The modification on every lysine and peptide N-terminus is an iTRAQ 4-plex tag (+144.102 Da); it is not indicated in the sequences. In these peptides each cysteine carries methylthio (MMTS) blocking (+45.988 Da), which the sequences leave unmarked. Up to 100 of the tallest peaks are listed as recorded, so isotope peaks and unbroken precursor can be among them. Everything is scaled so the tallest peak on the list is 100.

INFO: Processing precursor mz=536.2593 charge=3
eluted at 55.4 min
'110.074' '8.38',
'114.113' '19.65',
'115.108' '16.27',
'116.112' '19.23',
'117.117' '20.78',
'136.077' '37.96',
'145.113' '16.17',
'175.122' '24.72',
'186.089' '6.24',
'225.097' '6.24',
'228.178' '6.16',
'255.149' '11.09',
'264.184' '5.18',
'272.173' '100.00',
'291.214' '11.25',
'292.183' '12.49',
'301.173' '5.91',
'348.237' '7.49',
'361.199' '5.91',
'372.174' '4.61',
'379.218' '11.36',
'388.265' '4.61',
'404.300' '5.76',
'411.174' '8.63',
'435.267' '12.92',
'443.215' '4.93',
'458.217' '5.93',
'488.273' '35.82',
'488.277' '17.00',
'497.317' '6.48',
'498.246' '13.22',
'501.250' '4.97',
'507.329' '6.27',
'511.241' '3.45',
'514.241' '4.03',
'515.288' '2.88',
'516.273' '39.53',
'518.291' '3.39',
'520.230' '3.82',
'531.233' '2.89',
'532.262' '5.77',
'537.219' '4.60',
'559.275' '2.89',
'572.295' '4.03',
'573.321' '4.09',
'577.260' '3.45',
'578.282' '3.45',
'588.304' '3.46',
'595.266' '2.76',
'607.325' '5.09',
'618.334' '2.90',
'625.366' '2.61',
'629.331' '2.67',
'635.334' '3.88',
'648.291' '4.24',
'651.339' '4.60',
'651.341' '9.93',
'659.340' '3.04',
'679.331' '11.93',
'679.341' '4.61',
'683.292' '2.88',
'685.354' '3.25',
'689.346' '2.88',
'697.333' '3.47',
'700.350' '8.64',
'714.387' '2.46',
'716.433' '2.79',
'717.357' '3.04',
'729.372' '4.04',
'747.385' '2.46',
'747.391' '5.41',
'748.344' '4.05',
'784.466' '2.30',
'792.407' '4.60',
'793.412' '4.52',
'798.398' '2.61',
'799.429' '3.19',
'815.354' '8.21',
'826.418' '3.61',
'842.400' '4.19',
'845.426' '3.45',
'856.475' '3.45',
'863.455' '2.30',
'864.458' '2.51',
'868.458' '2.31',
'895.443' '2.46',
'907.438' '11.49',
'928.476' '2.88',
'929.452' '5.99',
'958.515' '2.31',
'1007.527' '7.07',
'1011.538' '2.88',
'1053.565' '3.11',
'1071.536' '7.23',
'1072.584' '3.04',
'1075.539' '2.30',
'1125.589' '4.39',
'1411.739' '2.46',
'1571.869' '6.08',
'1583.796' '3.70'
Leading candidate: FSHYLDQGQDPR
Match probability: 99%
Other contenders: none in contention
Modifications: only the fixed ones
Formula: C68[13C]3H103N20[15N]O22
Precursor mass error: -6.0 ppm
Matched intensity: 55%
Backbone bonds with an ion: 8 of 11
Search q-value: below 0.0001
From protein: Glutamyl-tRNA reductase (hemA, A0A2W1K2F3)
Position in protein: 383-394
Species: Acidithiobacillus ferrooxidans
What each peak is:
175.122 y1
272.173 y2
700.350 y6
815.354 y7
292.183 b1
379.218 b2
516.273 b3
679.331 b4
792.407 b5
907.438 b6
255.149 y2-NH3
361.199 b2-H2O
264.184 a1
488.273 a3
651.339 a4
186.089 int QG
225.097 int SH
501.250 int SHYL
110.074 imm H
136.077 imm Y
114.113 reporter ion
115.108 reporter ion
116.112 reporter ion
117.117 reporter ion
793.412 b5 isotope

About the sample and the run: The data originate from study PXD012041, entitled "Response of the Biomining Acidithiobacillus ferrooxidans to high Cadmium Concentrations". Sample organism: Acidithiobacillus ferrooxidans ATCC 53993. Sample conditions: strain: ATCC 53993; material: cells; itraq mix: control (114), adapted to 100 mM CdSO4 (115), 60 min shock in 75 mM CdSO4 (116). The digest was prepared with trypsin. Analysis was carried out on TripleTOF 5600.